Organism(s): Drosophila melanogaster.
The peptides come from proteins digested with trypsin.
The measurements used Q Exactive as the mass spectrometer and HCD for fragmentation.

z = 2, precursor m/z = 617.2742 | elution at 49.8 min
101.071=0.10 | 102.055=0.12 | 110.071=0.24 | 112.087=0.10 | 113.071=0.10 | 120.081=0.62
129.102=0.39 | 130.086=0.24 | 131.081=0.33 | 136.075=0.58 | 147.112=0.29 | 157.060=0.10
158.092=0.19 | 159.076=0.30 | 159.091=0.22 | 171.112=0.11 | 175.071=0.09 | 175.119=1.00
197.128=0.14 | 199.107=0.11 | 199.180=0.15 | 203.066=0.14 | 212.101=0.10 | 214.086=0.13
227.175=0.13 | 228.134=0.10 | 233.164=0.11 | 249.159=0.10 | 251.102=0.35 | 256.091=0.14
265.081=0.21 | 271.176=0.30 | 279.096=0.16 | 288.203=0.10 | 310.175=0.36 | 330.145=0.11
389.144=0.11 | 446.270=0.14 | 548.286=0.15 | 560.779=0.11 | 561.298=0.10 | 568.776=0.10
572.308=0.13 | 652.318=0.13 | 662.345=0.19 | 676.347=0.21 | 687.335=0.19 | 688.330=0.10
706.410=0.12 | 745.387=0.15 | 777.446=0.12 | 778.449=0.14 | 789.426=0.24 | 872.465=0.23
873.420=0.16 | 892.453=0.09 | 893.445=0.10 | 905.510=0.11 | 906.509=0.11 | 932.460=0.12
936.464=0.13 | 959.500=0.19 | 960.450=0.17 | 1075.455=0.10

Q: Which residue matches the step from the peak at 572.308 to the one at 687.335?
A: The gap comes to 115.027. The residue that fits is aspartate (D), residue mass 115.027.

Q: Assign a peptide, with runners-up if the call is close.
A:
#1 ASDSWDYVYK [confident, 99%]

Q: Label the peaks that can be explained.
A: immonium Y 136.075, y1-H2O 129.102, y2 310.175, a2 131.081, b2 159.076, y1 147.112, y1-NH3 130.086, immonium W 159.091, y5 687.335, y7 960.450, y6 873.420, b3-H2O 256.091, y4 572.308, int. DSW 389.144

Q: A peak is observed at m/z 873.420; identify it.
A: The ion at m/z 873.420 is y6, corresponding to the last 6 residues (WDYVYK), charge 1+.

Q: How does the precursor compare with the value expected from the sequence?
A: The mass error is -0.9 ppm, as the calculated m/z is 617.2748.

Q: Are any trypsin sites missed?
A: Zero.